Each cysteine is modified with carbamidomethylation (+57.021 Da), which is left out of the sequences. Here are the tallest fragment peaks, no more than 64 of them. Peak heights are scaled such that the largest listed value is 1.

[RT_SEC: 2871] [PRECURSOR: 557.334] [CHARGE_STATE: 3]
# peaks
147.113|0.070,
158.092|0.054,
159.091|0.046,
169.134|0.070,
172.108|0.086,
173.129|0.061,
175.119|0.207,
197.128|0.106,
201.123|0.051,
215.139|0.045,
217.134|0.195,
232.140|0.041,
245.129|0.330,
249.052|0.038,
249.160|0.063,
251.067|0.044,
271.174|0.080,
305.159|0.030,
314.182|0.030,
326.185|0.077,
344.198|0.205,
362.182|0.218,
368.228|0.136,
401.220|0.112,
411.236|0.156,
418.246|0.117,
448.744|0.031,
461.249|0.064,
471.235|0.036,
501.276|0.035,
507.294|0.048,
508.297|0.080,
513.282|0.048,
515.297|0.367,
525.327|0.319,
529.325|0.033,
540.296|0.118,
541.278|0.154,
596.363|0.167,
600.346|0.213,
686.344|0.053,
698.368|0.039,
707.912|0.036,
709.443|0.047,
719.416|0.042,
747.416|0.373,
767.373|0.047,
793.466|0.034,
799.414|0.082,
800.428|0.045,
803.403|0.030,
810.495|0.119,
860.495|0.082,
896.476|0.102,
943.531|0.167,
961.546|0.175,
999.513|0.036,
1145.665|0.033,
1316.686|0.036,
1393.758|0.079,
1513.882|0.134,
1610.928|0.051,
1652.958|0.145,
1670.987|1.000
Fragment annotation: 175.119 -> y1 +R, 525.327 -> y4 +PPR, 596.363 -> y5 +A, 709.443 -> y6 +L, 810.495 -> y7 +T, 707.912 -> y13++, 1513.882 -> y14 +V, 501.276 -> b5, 600.346 -> b6 +V, 747.416 -> b7 +F, 860.495 -> b8 +I, 961.546 -> b9 +T, 1145.665 -> b11 +LA, 158.092 -> y1-NH3, 508.297 -> y4-NH3, 793.466 -> y7-NH3, 943.531 -> b9-H2O, 719.416 -> a7
Best match: RVASSVFITLAPPRR
How sure: 0.99
Formula: C75H128N24O19
Calculated monoisotopic mass: 1668.9788 Da
Explained intensity: 31%
Backbone bonds with an ion: 10 of 14
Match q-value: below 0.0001

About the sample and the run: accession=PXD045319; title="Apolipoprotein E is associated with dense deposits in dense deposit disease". Species: Homo sapiens. Recorded for this sample: material: laser-microdissected glomeruli (FFPE kidney biopsy); clinical group: C3 glomerulonephritis. The sample was digested using trypsin.